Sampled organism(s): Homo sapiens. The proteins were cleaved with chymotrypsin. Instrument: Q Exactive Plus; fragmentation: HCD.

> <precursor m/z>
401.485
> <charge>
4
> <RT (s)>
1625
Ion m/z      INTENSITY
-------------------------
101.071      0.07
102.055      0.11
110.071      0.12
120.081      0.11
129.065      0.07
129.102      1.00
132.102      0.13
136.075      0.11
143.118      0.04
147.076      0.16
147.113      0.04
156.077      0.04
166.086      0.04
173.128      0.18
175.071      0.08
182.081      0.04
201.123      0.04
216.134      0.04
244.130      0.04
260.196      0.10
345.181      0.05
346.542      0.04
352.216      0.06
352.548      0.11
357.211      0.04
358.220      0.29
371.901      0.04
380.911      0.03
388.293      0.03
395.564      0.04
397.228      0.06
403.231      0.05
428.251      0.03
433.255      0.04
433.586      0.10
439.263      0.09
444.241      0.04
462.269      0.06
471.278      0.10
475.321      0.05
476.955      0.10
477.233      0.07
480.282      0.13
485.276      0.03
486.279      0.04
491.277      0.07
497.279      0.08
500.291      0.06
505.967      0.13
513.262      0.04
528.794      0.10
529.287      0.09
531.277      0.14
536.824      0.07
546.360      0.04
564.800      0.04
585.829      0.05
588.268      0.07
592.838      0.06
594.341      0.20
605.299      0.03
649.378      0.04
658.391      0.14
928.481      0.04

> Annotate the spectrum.
y1 +L 132.102; y2 +K 260.196; y3 +K 388.293; y4 +S 475.321; y5 +A 546.360; y9²⁺ 536.824; y9³⁺ 358.220; y10²⁺ +D 594.341; y11²⁺ +K 658.391; y11³⁺ 439.263; y12³⁺ +L 476.955; y13³⁺ +S 505.967; b2 +SS 175.071; b5 +LKD 531.277; b9²⁺ 529.287; b10²⁺ +A 564.800; b13³⁺ +SKK 491.277; y10-NH3²⁺ 585.829; y11-H2O²⁺ 649.378; b5-H2O 513.262; a2 147.076; precursor-NH3⁴⁺ 397.228; int. LKD 357.211; int. SLKD 444.241; imm(Q) 101.071; imm(E) 102.055

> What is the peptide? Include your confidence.
SSLKDERIQASKKL (prob. 0.99)

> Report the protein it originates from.
6-phosphogluconate dehydrogenase, decarboxylating (PGD, P52209), residues 291 to 304.

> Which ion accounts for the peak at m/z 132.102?
The ion at m/z 132.102 is y1, corresponding to the last residue (L), charge 1+.

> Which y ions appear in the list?
y1, y2, y3, y4, y5, y9, y10, y11, y12 and y13.